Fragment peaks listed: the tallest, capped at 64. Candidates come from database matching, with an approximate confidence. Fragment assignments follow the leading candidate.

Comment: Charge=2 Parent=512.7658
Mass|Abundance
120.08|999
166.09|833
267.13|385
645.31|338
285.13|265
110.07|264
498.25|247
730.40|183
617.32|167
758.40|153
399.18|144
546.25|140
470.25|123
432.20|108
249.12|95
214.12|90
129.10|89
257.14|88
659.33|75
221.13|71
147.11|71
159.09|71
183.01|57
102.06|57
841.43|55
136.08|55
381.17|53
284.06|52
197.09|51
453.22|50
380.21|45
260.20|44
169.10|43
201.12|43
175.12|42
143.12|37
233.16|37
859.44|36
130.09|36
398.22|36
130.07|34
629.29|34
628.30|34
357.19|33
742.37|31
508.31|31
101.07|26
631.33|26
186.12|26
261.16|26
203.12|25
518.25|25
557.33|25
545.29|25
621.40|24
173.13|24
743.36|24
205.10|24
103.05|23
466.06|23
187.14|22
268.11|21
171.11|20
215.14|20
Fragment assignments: [(166.09, "y1+"), (267.13, "y2+"), (214.12, "b2+"), (498.25, "b4+"), (645.31, "b5+"), (758.40, "b6+"), (859.44, "b7+"), (249.12, "y2-H2O+"), (197.09, "b2-NH3+"), (841.43, "b7-H2O+"), (186.12, "a2+"), (470.25, "a4+"), (617.32, "a5+"), (730.40, "a6+"), (187.14, "int IT-CO"), (215.14, "int IT"), (233.16, "int FI-CO"), (257.14, "int FH-CO"), (261.16, "int FI"), (285.13, "int FH"), (398.22, "int HFI"), (399.18, "int NFH"), (432.20, "int FHF"), (545.29, "int FHFI"), (546.25, "int NFHF"), (110.07, "Imm-H"), (120.08, "Imm-F")]
Rank 1: VNFHFITF
Match confidence: strong, 95%
PTMs: none; Calculated monoisotopic mass: 1023.5178 Da; Precursor error: -0.7 ppm; Explained intensity: 77%; Backbone bonds with an ion: 5 of 7; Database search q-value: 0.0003; Specificity: one end was not made by the enzyme; Residues whose order the peaks leave open: V1-N2, F3-H4

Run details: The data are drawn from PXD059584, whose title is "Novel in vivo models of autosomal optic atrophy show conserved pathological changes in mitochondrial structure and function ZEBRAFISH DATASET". Species of origin: Danio rerio. Protease for the digest: trypsin. Tandem mass spectra were obtained on Q Exactive. These are deconvoluted peaks, so an ion of higher charge, the precursor included, can appear at its 1+ m/z.